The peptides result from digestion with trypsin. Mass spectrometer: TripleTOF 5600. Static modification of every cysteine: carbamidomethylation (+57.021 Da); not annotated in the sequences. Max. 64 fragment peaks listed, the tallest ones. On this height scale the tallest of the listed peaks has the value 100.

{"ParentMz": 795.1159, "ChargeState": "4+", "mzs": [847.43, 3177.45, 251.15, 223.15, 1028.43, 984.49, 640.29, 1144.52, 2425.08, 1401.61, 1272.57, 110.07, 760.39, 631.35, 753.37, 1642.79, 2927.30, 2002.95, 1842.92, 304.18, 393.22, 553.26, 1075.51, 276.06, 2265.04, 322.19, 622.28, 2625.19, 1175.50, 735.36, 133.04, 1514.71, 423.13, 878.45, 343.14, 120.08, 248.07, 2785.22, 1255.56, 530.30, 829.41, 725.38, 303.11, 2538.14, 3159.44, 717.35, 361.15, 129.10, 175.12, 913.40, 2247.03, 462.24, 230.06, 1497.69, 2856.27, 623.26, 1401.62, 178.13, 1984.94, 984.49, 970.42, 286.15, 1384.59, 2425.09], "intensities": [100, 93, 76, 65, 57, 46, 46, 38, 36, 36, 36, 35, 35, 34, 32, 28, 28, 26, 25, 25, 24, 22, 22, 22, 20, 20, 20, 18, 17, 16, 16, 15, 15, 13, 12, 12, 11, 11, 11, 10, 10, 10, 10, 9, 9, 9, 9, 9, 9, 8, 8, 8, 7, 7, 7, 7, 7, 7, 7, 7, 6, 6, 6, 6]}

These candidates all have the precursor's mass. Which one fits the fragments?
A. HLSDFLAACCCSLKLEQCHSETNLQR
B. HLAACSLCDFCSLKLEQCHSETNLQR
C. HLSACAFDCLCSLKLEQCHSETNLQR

Answer: B
Compare the matched b and y ions: 17 for A, 32 for B and 19 for C.

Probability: 99%
Fragment matches: y1 at 175.12, y4 at 530.30, y5 at 631.35, y6 at 760.39, y7 at 847.43, y8 at 984.49, y9 at 1144.52, y10 at 1272.57, y11 at 1401.62, y12 at 1514.71, y13 at 1642.79, y14++ at 878.45, y15 at 1842.92, y16 at 2002.95, y17++ at 1075.51, y17+++ at 717.35, y18 at 2265.04, y19 at 2425.08, y20 at 2538.14, y21 at 2625.19, y22 at 2785.22, y23 at 2856.27, y24 at 2927.30, b2 at 251.15, b3 at 322.19, b4 at 393.22, b5 at 553.26, b6 at 640.29, b7 at 753.37, b8 at 913.40, b9 at 1028.43, b10 at 1175.50, y2-NH3 at 286.15, y7-H2O at 829.41, y10-NH3 at 1255.56, y11-NH3 at 1384.59, y12-NH3 at 1497.69, y16-H2O at 1984.94, y18-H2O at 2247.03, b3-H2O at 304.18, b6-H2O at 622.28, b7-H2O at 735.36, a2 at 223.15, a7 at 725.38, precursor at 3177.45, internal CS-H2O at 230.06, internal CS at 248.07, internal CD at 276.06, internal AAC at 303.11, internal CSL-H2O at 343.14, internal CSL at 361.15, internal CDF at 423.13, imm H at 110.07, imm F at 120.08, imm C(cam) at 133.04